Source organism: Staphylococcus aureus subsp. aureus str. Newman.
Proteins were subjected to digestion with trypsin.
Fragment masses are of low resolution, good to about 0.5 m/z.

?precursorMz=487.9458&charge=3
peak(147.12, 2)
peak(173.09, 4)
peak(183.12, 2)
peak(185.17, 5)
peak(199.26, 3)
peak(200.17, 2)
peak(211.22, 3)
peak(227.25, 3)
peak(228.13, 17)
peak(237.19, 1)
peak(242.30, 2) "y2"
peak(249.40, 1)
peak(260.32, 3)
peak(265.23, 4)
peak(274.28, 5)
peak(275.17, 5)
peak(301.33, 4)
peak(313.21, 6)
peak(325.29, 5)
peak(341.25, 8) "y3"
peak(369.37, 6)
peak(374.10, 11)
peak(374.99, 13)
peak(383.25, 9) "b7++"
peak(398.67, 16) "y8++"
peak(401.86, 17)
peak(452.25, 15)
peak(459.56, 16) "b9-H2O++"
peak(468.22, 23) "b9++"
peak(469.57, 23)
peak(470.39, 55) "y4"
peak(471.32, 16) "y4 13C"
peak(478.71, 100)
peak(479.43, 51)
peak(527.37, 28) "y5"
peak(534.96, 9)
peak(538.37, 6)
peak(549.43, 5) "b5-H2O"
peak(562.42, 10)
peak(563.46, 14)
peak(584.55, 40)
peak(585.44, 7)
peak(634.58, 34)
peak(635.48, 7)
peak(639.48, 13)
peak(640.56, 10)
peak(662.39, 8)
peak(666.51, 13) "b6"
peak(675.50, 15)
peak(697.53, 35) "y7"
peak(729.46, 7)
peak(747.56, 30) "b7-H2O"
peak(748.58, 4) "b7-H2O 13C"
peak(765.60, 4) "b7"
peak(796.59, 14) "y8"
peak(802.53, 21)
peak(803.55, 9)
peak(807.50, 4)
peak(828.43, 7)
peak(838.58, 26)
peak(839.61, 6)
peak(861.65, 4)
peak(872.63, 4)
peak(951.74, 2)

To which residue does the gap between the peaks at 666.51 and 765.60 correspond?
The residue mass of valine (V) is 99.07, which matches the gap of 99.09.

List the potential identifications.
TK[Label:13C(6)15N(2)]NQSVVGIGEVSK[Label:13C(6)15N(2)]
Confidence: almost certain, 99%

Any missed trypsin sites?
None.